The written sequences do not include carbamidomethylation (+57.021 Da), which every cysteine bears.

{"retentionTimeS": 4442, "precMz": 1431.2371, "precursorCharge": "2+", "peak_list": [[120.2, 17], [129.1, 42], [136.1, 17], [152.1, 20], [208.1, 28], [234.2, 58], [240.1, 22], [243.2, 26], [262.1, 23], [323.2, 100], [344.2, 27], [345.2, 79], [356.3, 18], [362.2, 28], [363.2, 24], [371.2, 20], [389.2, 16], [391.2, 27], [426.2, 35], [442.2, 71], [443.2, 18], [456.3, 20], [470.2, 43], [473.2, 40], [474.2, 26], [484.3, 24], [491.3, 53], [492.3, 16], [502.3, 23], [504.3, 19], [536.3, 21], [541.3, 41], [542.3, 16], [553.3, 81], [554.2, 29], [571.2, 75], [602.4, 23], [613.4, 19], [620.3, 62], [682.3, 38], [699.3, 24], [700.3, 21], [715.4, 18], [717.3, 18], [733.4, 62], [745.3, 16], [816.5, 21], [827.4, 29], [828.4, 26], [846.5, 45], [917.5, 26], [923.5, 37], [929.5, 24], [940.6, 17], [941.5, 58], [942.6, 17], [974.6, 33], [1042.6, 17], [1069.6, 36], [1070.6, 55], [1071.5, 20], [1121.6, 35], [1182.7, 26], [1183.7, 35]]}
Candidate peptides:
1. QPNFTEKLELPSLQDFGALLEEQSK 0.90
PTMs: none
Chemical formula: C128H201N31O43
From protein: Pyruvate dehydrogenase E1 component (aceE, P0AFG9)
Residues: 467-491
Protein's organism: Escherichia coli
Order taken from the database: Q1-E6, K7-D15, S24-K25
Peak identities: 120.2 imm. F, 129.1 y1-H2O, 208.1 b2-H2O, 234.2 y2, 323.2 b3-NH3, 344.2 y3-H2O, 345.2 y3-NH3, 362.2 y3, 470.2 b4-NH3, 491.3 y4, 492.3 y4 iso1, 571.2 b5-NH3, 602.4 y5-H2O, 620.3 y5, 699.3 b6-H2O, 715.4 y6-H2O, 717.3 b6, 733.4 y6, 827.4 b7-H2O, 846.5 y7, 917.5 y8, 940.6 b8-H2O, 941.5 b8-NH3, 942.6 b8-NH3 iso1, 974.6 y9, 1069.6 b9-H2O, 1070.6 b9-NH3, 1071.5 b9-NH3 iso1, 1121.6 y10, 1182.7 b10-H2O, 1183.7 b10-NH3

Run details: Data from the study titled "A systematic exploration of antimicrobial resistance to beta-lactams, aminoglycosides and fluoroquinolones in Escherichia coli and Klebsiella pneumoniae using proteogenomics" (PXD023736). This one is from Escherichia coli. Clinical Escherichia coli and Klebsiella pneumoniae isolates were profiled by whole genome sequencing, broth microdilution susceptibility testing and shotgun proteomics to see which antimicrobial resistance proteins can be detected by LC-MS/MS and explain resistance to beta-lactams, aminoglycosides and fluoroquinolones. Protein abundances, including porins, were compared between resistant and susceptible isolates. Proteolysis was carried out with trypsin. Instrument: Orbitrap Fusion Lumos; fragmentation: HCD. MS2 resolution: low (0.5 m/z tolerance).